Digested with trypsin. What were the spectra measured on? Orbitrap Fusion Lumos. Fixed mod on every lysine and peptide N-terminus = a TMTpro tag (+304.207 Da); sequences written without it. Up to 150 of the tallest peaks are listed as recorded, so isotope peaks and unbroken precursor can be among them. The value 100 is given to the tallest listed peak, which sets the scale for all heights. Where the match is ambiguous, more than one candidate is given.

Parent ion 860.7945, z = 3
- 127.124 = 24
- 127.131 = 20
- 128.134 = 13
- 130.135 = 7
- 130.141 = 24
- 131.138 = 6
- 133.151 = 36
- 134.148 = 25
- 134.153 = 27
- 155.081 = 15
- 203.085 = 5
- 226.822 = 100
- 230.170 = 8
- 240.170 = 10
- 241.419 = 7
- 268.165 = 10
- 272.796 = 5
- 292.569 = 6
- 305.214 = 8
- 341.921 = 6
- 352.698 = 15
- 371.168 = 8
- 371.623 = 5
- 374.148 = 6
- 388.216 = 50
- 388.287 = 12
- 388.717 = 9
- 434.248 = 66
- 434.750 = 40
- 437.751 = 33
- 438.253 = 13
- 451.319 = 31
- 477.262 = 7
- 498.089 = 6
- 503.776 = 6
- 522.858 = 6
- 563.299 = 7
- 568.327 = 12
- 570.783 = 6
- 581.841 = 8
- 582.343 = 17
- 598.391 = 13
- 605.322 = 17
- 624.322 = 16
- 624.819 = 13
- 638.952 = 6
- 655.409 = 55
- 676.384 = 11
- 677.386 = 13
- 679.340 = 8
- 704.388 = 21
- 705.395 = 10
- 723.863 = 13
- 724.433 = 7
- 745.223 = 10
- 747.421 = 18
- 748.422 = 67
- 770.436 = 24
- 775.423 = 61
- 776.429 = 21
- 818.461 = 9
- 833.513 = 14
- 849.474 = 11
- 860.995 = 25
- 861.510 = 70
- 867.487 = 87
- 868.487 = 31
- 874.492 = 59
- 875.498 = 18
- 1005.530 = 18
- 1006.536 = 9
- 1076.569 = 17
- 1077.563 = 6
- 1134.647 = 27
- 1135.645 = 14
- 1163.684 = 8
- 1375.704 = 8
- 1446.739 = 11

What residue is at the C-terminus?
Lysine, written K.

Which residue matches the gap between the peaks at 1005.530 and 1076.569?
gap=71.039; residue=alanine (A); residue mass=71.037

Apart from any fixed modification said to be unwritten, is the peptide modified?
Yes, deamidation on N17.

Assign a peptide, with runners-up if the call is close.
1. GDQVAVMANGQAPGLPN(deam)GFK, 0.99

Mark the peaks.
ion	m/z
reporter	127.124
reporter	127.131
reporter	128.134
reporter	130.135
reporter	130.141
reporter	131.138
reporter	133.151
reporter	134.148
reporter	134.153
PG internal	155.081
MA internal	203.085
PGL internal	268.165
cleaved tag	305.214
ANGQ internal	371.168
MANG internal	374.148
y5++	434.248
y5++ isotope	434.750
y1	451.319
b2	477.262
y2	598.391
b3	605.322
y3	655.409
b4	704.388
b4 isotope	705.395
y4	770.436
b5	775.423
b5 isotope	776.429
y5	867.487
y5 isotope	868.487
b6	874.492
b6 isotope	875.498
b7	1005.530
b7 isotope	1006.536
b8	1076.569
y8	1134.647
y8 isotope	1135.645
b11	1375.704
b12	1446.739

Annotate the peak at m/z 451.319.
m/z 451.319, ion y1, the last residue (K), charge 1+.

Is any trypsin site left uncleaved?
Missed sites: 0.

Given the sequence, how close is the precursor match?
Error in ppm: -1.8 (calculated m/z 860.7960).